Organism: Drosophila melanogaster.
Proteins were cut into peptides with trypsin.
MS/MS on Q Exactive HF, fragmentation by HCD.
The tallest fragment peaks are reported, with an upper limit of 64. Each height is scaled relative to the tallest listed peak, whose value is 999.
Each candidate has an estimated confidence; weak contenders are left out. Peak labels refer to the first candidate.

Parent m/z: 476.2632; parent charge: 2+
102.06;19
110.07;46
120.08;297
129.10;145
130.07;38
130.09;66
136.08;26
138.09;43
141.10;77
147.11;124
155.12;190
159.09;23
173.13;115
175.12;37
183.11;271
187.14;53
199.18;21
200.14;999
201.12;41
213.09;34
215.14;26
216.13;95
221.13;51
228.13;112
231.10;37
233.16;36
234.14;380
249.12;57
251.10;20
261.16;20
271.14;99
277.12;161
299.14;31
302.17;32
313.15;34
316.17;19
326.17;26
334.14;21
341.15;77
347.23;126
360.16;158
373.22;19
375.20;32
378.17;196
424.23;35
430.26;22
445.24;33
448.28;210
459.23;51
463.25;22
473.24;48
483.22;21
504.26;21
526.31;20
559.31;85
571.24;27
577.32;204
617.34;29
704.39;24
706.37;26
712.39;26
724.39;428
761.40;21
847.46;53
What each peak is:
102.06 → Imm-E
120.08 → Imm-F
129.10 → y(1)-H2O+
130.09 → y(1)-NH3+
147.11 → y(1)+
173.13 → internal-IS-CO
183.11 → internal-IS-H2O
187.14 → internal-TI-CO
200.14 → a(2)+
201.12 → internal-IS
213.09 → internal-ET-H2O
215.14 → internal-TI
216.13 → y(2)-H2O+
228.13 → b(2)+
231.10 → internal-ET
233.16 → internal-LF-CO
234.14 → y(2)+
249.12 → internal-FE-CO
261.16 → internal-LF
277.12 → internal-FE
302.17 → internal-TIS
347.23 → y(3)+
360.16 → internal-FET-H2O
375.20 → b(3)+
378.17 → internal-FET
430.26 → y(4)-H2O+
448.28 → y(4)+
559.31 → y(5)-H2O+
577.32 → y(5)+
706.37 → y(6)-H2O+
724.39 → y(6)+
Suggested sequence: NLFETISK (prob. 99%)
PTMs: none; Theoretical neutral mass: 950.5073 Da; Error: +4.8 ppm; Matched intensity: 78%; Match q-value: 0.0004; Species: Drosophila melanogaster; Observed mass: 950.512 Da; Order not shown by the fragments: N1-L2